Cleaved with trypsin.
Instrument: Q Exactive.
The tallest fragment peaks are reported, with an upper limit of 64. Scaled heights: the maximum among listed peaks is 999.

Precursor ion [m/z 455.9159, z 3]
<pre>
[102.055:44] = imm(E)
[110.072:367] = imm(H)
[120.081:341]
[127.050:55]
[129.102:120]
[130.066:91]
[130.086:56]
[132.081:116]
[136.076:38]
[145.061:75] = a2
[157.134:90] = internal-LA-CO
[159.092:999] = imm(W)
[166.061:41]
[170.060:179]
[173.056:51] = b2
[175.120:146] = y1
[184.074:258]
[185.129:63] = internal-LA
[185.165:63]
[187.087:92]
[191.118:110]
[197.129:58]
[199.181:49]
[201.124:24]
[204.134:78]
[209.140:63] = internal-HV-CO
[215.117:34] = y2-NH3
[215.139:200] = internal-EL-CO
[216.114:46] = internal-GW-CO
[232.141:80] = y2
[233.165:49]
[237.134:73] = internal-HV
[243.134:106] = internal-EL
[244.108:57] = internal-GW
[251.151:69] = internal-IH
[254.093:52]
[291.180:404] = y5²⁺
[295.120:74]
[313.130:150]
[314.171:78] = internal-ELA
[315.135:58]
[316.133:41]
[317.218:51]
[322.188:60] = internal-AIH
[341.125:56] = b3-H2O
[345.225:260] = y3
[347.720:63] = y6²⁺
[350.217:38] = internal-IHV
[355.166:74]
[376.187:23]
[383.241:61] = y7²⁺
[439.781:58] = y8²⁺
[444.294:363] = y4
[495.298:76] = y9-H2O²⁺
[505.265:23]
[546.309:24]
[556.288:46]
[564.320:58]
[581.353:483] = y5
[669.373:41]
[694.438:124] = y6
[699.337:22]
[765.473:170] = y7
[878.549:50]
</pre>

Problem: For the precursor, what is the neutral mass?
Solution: The neutral mass is 1364.726 Da, from (m/z − 1.00728) × 3.

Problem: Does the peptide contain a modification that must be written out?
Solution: Negative.

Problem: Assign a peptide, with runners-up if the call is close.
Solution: DGWELAIHVLGR
Reliability: 99%

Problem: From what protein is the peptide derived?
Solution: Nuclear pore complex protein Nup85 (NCU06649, Q7S7I2), residues 637 to 648.

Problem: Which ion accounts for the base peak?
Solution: m/z 159.092 is due to imm(W), that is, the immonium ion of tryptophan.